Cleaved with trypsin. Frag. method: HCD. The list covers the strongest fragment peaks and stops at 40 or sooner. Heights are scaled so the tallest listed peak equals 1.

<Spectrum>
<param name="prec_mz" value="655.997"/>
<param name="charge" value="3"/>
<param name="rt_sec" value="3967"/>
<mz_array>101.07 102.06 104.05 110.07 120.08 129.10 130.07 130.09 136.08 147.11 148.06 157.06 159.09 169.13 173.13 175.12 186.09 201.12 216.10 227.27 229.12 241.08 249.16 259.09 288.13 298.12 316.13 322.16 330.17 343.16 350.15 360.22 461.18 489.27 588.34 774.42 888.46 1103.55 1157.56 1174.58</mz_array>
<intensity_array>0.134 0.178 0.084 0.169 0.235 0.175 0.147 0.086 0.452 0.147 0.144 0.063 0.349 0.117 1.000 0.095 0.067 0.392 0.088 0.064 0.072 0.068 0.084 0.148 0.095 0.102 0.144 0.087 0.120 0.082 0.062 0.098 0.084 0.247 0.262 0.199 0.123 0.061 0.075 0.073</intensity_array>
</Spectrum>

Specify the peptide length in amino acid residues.
16 residues in total.

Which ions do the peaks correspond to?
y1 +K 147.11
y3 +NV 360.22
y4 +E 489.27
y5 +V 588.34
y6 +W 774.42
y7 +N 888.46
y9 +NT 1103.55
y10 +A 1174.58
b2 +TV 201.12
b3 +E 330.17
y1-H2O 129.10
y1-NH3 130.09
y10-NH3 1157.56
a2 173.13
int. AN 186.09
int. NT 216.10
int. VE 229.12
int. EW-CO 288.13
int. EW-H2O 298.12
int. EW 316.13
int. WY-CO 322.16
int. VEN 343.16
int. WY 350.15
immonium E 102.06
immonium Y 136.08
immonium W 159.09

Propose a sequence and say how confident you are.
{"TVEWYLANTNWVENVK": "near certain"}